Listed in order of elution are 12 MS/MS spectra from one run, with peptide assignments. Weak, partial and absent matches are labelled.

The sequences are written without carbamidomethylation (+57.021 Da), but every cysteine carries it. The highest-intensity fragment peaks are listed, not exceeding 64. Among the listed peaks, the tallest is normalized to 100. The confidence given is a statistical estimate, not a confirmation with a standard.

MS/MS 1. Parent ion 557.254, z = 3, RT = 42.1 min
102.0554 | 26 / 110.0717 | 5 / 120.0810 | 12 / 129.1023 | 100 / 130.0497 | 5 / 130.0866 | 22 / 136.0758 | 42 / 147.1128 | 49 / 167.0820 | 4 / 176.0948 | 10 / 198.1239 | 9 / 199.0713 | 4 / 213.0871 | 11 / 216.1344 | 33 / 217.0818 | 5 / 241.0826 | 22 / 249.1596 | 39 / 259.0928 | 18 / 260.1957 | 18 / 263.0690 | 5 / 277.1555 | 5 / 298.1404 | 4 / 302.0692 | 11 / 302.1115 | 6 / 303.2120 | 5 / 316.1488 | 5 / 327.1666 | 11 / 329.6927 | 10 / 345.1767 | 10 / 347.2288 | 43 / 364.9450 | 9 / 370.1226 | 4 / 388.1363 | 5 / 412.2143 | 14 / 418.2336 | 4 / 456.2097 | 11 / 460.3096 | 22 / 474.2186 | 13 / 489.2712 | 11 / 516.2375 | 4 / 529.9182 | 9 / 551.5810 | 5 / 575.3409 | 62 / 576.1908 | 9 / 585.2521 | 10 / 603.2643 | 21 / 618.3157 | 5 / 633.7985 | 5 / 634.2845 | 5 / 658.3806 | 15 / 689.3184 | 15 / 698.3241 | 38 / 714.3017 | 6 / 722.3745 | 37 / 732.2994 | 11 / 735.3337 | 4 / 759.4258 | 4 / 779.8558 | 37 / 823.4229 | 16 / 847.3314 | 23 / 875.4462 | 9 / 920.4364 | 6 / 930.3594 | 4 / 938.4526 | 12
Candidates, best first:
- SKEEEEDTM[+15.9949]DLSIK | 99%
Chemical formula: C67H112N16O31S
Intensity explained: 67%
Bonds covered: 12 of 13
Observed mass: 1668.740 Da
Residues the ladder does not order: S1-K2
Peaks accounted for: 147.1128 -> y1 +K, 260.1957 -> y2 +I, 347.2288 -> y3 +S, 460.3096 -> y4 +L, 575.3409 -> y5 +D, 722.3745 -> y6 +M[+15.9949], 823.4229 -> y7 +T, 412.2143 -> y7^2, 938.4526 -> y8 +D, 216.1344 -> b2 +SK, 345.1767 -> b3 +E, 474.2186 -> b4 +E, 603.2643 -> b5 +E, 732.2994 -> b6 +E, 847.3314 -> b7 +D, 129.1023 -> y1-H2O, 130.0866 -> y1-NH3, 658.3806 -> y6-CH4SO, 759.4258 -> y7-CH4SO, 920.4364 -> y8-H2O, 198.1239 -> b2-H2O, 327.1666 -> b3-H2O, 456.2097 -> b4-H2O, 585.2521 -> b5-H2O, 930.3594 -> b8-H2O, 551.5810 -> precursor-NH3^3, 199.0713 -> internal-DT-H2O, 217.0818 -> internal-DT, 241.0826 -> internal-EE-H2O, 259.0928 -> internal-EE, 263.0690 -> internal-M[+15.9949]D, 298.1404 -> internal-DLS-H2O, 316.1488 -> internal-DLS, 370.1226 -> internal-EEE-H2O, 388.1363 -> internal-EEE, 102.0554 -> immonium E

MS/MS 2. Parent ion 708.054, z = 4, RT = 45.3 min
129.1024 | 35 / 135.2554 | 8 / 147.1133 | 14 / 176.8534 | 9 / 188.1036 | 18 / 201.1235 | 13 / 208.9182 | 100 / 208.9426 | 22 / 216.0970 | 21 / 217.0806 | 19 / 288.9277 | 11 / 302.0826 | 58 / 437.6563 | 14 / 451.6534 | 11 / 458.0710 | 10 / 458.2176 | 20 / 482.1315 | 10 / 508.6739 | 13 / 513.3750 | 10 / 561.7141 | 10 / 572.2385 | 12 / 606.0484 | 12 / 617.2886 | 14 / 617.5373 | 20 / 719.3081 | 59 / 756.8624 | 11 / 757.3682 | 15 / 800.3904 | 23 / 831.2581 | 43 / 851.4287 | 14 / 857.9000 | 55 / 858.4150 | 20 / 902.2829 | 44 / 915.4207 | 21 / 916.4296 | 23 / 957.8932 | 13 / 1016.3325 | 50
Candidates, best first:
- DTSHDCDANVDSPEKKDPVFYM[+15.9949]DK | 90%
Chemical formula: C118H177N31O46S2
Intensity explained: 57%
Bonds covered: 11 of 23
Observed mass: 2828.187 Da
Residues the ladder does not order: D1-T2, S3-D7, P13-D17, P18-V19, Y21-D23
Peaks accounted for: 147.1133 -> y1 +K, 572.2385 -> y4 +YM[+15.9949]D, 719.3081 -> y5 +F, 915.4207 -> y7 +PV, 458.2176 -> y7^2, 756.8624 -> y12^2, 800.3904 -> y13^2 +S, 857.9000 -> y14^2 +D, 217.0806 -> b2 +DT, 831.2581 -> b7, 902.2829 -> b8 +A, 451.6534 -> b8^2, 1016.3325 -> b9 +N, 508.6739 -> b9^2, 957.8932 -> b17^2, 129.1024 -> y1-H2O, 851.4287 -> y7-CH4SO, 757.3682 -> y12^2 13C, 916.4296 -> y7 13C

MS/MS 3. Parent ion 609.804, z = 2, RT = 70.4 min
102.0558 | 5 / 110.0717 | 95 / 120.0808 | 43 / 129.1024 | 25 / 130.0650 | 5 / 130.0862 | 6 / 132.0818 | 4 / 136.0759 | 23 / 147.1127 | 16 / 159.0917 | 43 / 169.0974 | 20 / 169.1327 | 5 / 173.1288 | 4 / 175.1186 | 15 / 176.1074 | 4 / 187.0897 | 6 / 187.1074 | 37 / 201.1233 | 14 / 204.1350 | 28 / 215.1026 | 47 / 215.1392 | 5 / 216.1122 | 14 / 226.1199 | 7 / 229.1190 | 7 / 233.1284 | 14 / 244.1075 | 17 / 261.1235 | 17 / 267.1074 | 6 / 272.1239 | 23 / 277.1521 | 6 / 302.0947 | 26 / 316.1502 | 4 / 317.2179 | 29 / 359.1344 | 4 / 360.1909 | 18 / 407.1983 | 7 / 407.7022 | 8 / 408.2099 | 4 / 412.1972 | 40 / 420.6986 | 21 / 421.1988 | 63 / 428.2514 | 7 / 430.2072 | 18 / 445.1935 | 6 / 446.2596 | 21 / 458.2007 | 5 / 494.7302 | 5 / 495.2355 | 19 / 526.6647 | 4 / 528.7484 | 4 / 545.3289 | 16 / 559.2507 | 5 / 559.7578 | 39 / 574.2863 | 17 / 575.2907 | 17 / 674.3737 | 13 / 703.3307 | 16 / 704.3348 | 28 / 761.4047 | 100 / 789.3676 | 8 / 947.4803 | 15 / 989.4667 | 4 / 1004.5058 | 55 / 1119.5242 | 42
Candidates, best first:
- VDGWSEVELGK | 99%
Chemical formula: C54H83N13O19
Intensity explained: 49%
Bonds covered: 10 of 10
Observed mass: 1217.593 Da
Residues the ladder does not order: none
Peaks accounted for: 147.1127 -> y1 +K, 204.1350 -> y2 +G, 317.2179 -> y3 +L, 446.2596 -> y4 +E, 545.3289 -> y5 +V, 674.3737 -> y6 +E, 761.4047 -> y7 +S, 947.4803 -> y8 +W, 1004.5058 -> y9 +G, 1119.5242 -> y10 +D, 215.1026 -> b2 +VD, 272.1239 -> b3 +G, 458.2007 -> b4 +W, 129.1024 -> y1-H2O, 130.0862 -> y1-NH3, 428.2514 -> y4-H2O, 187.1074 -> a2, 430.2072 -> a4, 201.1233 -> internal-EV-CO, 216.1122 -> internal-GW-CO, 229.1190 -> internal-EV, 244.1075 -> internal-GW, 316.1502 -> internal-SEV, 359.1344 -> internal-DGW, 445.1935 -> internal-SEVE, 102.0558 -> immonium E, 159.0917 -> immonium W

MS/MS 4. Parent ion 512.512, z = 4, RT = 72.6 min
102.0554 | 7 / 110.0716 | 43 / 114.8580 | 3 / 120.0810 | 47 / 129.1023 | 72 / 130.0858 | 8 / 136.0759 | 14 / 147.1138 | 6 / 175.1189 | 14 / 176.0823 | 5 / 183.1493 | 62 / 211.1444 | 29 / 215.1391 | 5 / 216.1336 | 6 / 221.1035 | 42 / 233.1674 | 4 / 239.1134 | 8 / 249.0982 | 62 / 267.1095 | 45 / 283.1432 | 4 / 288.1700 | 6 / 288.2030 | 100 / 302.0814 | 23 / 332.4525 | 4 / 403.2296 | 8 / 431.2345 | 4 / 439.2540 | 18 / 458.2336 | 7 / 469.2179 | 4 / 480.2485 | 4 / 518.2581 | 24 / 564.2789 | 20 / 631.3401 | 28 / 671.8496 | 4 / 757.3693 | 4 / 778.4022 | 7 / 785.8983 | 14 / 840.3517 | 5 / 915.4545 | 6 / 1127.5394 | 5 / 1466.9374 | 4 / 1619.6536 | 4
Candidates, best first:
- EHPIIDSKPDHFLDDLR | 99%
Chemical formula: C91H139N25O29
Intensity explained: 72%
Bonds covered: 12 of 16
Observed mass: 2046.019 Da
Residues the ladder does not order: P3-I4, I5-D6, S7-K8, P9-D10
Peaks accounted for: 175.1189 -> y1 +R, 288.2030 -> y2 +L, 403.2296 -> y3 +D, 518.2581 -> y4 +D, 631.3401 -> y5 +L, 778.4022 -> y6 +F, 915.4545 -> y7 +H, 458.2336 -> y7^2, 1127.5394 -> y9 +PD, 564.2789 -> y9^2, 671.8496 -> y11^2 +SK, 785.8983 -> y13^2 +ID, 480.2485 -> y16^4 +HPI, 267.1095 -> b2 +EH, 249.0982 -> b2-H2O, 102.0554 -> a1, 239.1134 -> a2, 183.1493 -> internal-PI-CO, 211.1444 -> internal-PI, 216.1336 -> internal-SK, 439.2540 -> internal-PIID, 110.0716 -> immonium H, 120.0810 -> immonium F

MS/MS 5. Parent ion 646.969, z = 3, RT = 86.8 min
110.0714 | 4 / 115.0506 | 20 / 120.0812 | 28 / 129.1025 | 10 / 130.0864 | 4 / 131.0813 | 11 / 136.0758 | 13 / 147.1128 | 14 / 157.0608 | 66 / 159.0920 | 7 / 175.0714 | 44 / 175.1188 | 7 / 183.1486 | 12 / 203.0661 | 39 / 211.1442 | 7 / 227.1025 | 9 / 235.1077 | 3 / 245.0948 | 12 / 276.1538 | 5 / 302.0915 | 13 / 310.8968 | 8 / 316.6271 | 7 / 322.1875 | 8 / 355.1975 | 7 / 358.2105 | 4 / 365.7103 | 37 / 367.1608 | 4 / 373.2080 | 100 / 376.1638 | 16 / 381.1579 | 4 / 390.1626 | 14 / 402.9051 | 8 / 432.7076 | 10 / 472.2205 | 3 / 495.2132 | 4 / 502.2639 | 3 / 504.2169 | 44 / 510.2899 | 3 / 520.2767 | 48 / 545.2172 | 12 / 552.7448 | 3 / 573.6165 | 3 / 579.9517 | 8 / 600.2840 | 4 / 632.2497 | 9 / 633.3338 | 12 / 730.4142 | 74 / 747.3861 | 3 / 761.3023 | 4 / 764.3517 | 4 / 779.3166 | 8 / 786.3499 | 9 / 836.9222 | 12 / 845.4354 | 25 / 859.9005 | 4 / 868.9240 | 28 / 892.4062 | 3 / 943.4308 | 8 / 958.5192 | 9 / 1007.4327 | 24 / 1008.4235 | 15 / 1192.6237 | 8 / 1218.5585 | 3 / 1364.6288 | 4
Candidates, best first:
- SDPM[+15.9949]YHSFIDPIFPEK | 99%
Chemical formula: C90H127N19O27S
Intensity explained: 62%
Bonds covered: 9 of 15
Observed mass: 1937.885 Da
Residues the ladder does not order: S1-D2, P3-H6, S7-F8, P11-I12
Peaks accounted for: 147.1128 -> y1 +K, 276.1538 -> y2 +E, 373.2080 -> y3 +P, 520.2767 -> y4 +F, 730.4142 -> y6 +PI, 365.7103 -> y6^2, 845.4354 -> y7 +D, 958.5192 -> y8 +I, 1192.6237 -> y10 +SF, 868.9240 -> y14^2, 203.0661 -> b2 +SD, 129.1025 -> y1-H2O, 130.0864 -> y1-NH3, 355.1975 -> y3-H2O, 502.2639 -> y4-H2O, 836.9222 -> y14-CH4SO^2, 175.0714 -> a2, 183.1486 -> internal-PI-CO, 211.1442 -> internal-PI, 227.1025 -> internal-PE, 235.1077 -> internal-SF, 245.0948 -> internal-PM[+15.9949], 358.2105 -> internal-PIF, 545.2172 -> internal-PM[+15.9949]YH, 632.2497 -> internal-PM[+15.9949]YHS, 779.3166 -> internal-PM[+15.9949]YHSF, 110.0714 -> immonium H, 120.0812 -> immonium F, 136.0758 -> immonium Y

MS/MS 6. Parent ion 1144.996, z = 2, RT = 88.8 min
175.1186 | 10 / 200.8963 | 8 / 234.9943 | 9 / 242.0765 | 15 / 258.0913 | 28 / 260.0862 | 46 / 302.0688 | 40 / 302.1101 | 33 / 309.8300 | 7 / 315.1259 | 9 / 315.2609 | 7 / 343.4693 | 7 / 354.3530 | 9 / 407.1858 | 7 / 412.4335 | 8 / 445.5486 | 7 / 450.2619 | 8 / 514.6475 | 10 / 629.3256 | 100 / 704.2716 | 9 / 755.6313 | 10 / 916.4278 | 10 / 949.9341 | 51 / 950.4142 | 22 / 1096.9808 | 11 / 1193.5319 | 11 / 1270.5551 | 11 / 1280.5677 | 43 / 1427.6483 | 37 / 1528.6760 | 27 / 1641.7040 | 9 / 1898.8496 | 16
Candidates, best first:
- GSDMPCLTFSYNATDPDLER | 90%
Chemical formula: C96H145N25O36S2
Intensity explained: 62%
Bonds covered: 9 of 19
Observed mass: 2287.977 Da
Residues the ladder does not order: G1-D3, P5-L7, Y11-N12, A13-D15, P16-E19
Peaks accounted for: 175.1186 -> y1 +R, 629.3256 -> y5, 916.4278 -> y8 +ATD, 1193.5319 -> y10 +YN, 1280.5677 -> y11 +S, 1427.6483 -> y12 +F, 1528.6760 -> y13 +T, 1898.8496 -> y16 +PCL, 949.9341 -> y16^2, 260.0862 -> b3 +GSD, 242.0765 -> b3-H2O, 258.0913 -> internal-PC

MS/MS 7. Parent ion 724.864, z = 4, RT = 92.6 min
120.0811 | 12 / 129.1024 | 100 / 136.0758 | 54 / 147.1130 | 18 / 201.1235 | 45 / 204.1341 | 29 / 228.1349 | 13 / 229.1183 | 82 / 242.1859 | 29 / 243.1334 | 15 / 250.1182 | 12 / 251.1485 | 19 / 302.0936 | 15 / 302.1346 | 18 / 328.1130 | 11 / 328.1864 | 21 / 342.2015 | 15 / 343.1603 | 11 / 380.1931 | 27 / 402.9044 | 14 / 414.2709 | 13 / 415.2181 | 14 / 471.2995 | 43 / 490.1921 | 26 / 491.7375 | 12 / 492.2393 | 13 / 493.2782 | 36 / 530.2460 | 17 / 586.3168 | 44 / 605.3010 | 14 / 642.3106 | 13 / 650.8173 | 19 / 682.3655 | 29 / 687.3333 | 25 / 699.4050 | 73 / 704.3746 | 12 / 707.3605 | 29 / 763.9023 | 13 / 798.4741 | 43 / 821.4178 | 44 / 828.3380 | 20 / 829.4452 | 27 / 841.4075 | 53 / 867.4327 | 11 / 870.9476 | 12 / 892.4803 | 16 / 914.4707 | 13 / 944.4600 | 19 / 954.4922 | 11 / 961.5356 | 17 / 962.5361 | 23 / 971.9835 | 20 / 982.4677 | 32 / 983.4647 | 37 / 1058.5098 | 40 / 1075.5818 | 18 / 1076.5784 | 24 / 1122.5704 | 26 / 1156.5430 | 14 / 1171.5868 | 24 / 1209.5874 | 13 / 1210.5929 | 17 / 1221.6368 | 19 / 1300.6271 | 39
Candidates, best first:
- KIPDDGTGGLDSVDLIELNDFGNNHIK | 99%
Chemical formula: C125H198N34O45
Intensity explained: 40%
Bonds covered: 15 of 26
Observed mass: 2895.427 Da
Residues the ladder does not order: K1-I2, P3-G9, G22-I26
Peaks accounted for: 147.1130 -> y1 +K, 682.3655 -> y6, 415.2181 -> y7^2 +F, 944.4600 -> y8 +D, 1058.5098 -> y9 +N, 1171.5868 -> y10 +L, 1300.6271 -> y11 +E, 650.8173 -> y11^2, 707.3605 -> y12^2 +I, 763.9023 -> y13^2 +L, 821.4178 -> y14^2 +D, 870.9476 -> y15^2 +V, 914.4707 -> y16^2 +S, 971.9835 -> y17^2 +D, 242.1859 -> b2 +KI, 841.4075 -> b9, 954.4922 -> b10 +L, 1156.5430 -> b12 +DS, 129.1024 -> y1-H2O, 642.3106 -> y11-NH3^2, 228.1349 -> internal-GGL, 302.1346 -> internal-DSV, 328.1130 -> internal-PDD, 328.1864 -> internal-VDL, 342.2015 -> internal-DLI, 343.1603 -> internal-LND, 120.0811 -> immonium F
Probable second peptide in the scan: IHELPGGYDINYVIDGPIGK (3+), giving 204.1341 -> y2, 251.1485 -> b2, 380.1931 -> b3, 414.2709 -> y4, 493.2782 -> b4, 586.3168 -> y6, 699.4050 -> y7, 704.3746 -> b7, 798.4741 -> y8, 867.4327 -> b8, 961.5356 -> y9, 982.4677 -> b9, 1075.5818 -> y10, 1209.5874 -> b11

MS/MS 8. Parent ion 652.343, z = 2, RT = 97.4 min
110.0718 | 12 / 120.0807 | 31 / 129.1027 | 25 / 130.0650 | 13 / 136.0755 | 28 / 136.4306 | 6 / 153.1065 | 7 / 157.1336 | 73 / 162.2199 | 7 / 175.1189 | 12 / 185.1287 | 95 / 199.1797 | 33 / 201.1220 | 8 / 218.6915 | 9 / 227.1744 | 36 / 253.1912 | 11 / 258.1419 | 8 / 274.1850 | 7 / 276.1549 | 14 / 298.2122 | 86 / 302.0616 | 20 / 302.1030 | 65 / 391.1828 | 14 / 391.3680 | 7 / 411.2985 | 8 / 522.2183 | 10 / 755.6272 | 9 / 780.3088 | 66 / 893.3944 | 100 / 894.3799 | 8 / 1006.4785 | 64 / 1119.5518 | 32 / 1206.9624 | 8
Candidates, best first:
- ALLLLEEMDEK | 99%
Chemical formula: C57H98N12O20S
Intensity explained: 71%
Bonds covered: 7 of 10
Observed mass: 1302.671 Da
Residues the ladder does not order: A1-L2, E10-K11
Peaks accounted for: 276.1549 -> y2 +EK, 391.1828 -> y3 +D, 522.2183 -> y4 +M, 780.3088 -> y6 +EE, 893.3944 -> y7 +L, 1006.4785 -> y8 +L, 1119.5518 -> y9 +L, 185.1287 -> b2 +AL, 298.2122 -> b3 +L, 411.2985 -> b4 +L, 129.1027 -> y1-H2O, 258.1419 -> y2-H2O, 157.1336 -> a2, 199.1797 -> internal-LL-CO, 227.1744 -> internal-LL

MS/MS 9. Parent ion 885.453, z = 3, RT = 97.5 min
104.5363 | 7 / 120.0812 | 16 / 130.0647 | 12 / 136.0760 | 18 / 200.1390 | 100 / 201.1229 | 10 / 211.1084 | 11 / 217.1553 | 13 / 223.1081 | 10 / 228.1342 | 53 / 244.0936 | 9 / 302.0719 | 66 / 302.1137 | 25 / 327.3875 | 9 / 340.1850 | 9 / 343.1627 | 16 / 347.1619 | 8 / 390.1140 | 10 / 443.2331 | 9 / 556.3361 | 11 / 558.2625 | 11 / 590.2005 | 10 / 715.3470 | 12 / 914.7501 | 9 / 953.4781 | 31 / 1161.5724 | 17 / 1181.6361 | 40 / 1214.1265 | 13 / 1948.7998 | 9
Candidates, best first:
- NLDYQTLFQNHVPAEKAEPELVV | 60%
Observed mass: 2653.337 Da
Peaks accounted for: 217.1553 -> y2 +VV, 556.3361 -> y5 +PEL, 1181.6361 -> y11, 1214.1265 -> y21^2, 228.1342 -> b2 +NL, 343.1627 -> b3 +D, 211.1084 -> b2-NH3, 200.1390 -> a2, 340.1850 -> internal-PEL, 120.0812 -> immonium F, 136.0760 -> immonium Y

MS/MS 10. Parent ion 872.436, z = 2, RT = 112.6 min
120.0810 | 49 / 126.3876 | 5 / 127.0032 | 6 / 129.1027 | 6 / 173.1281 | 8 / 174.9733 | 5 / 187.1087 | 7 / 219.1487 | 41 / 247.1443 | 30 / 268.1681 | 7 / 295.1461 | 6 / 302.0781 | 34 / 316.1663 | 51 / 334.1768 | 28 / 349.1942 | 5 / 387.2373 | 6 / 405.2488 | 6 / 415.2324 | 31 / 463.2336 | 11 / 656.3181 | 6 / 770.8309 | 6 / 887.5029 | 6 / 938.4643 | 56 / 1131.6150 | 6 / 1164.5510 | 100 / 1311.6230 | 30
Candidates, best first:
- FVSVFPEPGFEDVFK | 90%
Chemical formula: C86H118N16O23
Intensity explained: 79%
Bonds covered: 5 of 14
Observed mass: 1742.857 Da
Residues the ladder does not order: F1-V2, P6-E7, P8-K15
Peaks accounted for: 938.4643 -> y8, 1164.5510 -> y10 +PE, 1311.6230 -> y11 +F, 656.3181 -> y11^2, 247.1443 -> b2 +FV, 334.1768 -> b3 +S, 129.1027 -> y1-H2O, 316.1663 -> b3-H2O, 415.2324 -> b4-H2O, 219.1487 -> a2, 187.1087 -> internal-VS, 120.0810 -> immonium F

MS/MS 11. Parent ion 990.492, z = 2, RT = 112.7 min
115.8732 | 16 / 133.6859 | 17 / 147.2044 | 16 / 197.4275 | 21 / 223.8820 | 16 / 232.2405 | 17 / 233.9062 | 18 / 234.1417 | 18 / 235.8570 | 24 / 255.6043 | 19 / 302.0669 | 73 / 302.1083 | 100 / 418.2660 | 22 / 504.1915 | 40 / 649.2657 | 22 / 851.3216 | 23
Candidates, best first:
- [-17.0265]-QDHGLDMALDQELIALSK | 60%
Observed mass: 1978.969 Da
Peaks accounted for: 234.1417 -> y2 +SK, 418.2660 -> y4 +AL, 649.2657 -> b6, 851.3216 -> b8 +MA

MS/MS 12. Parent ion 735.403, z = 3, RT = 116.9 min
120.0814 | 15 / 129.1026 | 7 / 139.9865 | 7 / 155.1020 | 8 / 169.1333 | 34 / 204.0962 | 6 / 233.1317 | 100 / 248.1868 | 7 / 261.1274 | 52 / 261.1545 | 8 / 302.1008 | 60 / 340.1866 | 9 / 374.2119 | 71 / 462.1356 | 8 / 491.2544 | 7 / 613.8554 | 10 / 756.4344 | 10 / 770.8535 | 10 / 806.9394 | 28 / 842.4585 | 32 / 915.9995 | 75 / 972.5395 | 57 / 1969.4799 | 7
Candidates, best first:
- M[+15.9949]ILFATGLDNIRDVIPFPR | 90%
Chemical formula: C101H162N26O27S
Intensity explained: 70%
Bonds covered: 5 of 18
Observed mass: 2203.187 Da
Residues the ladder does not order: M1-I2, T6-D9, N10-R19
Peaks accounted for: 613.8554 -> y10^2, 806.9394 -> y14^2, 842.4585 -> y15^2 +A, 915.9995 -> y16^2 +F, 972.5395 -> y17^2 +L, 261.1274 -> b2 +M[+15.9949]I, 374.2119 -> b3 +L, 233.1317 -> a2, 120.0814 -> immonium F

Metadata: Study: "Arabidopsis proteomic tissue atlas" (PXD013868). Origin (species): Arabidopsis thaliana. Conditions of this sample: strain: Columbia-0; genotype: wild type. Protease for the digest: trypsin. Which instrument and fragmentation? Q Exactive HF and HCD.